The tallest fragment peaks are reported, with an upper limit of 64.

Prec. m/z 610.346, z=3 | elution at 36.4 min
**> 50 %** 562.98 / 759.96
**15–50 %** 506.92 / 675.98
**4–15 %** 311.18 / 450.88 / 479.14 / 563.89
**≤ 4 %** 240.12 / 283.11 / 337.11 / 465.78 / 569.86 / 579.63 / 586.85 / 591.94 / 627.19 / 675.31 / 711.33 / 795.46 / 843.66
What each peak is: 675.98 [y9^2], 711.33 [y10^2 +A], 759.96 [y11^2 +P], 506.92 [y11^3], 795.46 [y12^2 +A], 240.12 [b3 +AAP], 311.18 [b4 +A], 479.14 [b6 +PA], 337.11 [b8^2 +PP], 562.98 [y13^3 or b12^2]
Candidates:
#1 AAPAPAPPPEPERPK(tmtpro), 99%
PTMs: a TMTpro tag on K15
Formula: C77[13C]7H134N20[15N]2O23
Matched intensity: 90%
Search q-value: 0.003
Protein: Myosin light chain 3 (MYL3, P08590)
Position in protein: 19-33
Neutral mass: 1828.016 Da
Residues whose order the peaks leave open: A1-P3, P9-K15

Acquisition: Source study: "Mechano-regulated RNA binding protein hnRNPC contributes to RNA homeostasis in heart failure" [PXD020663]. The material is from Homo sapiens. The proteins underwent trypsin digestion. Fragmentation by CID; spectra measured on Orbitrap Fusion Lumos. The fragment scans are low resolution (about ±0.5 m/z).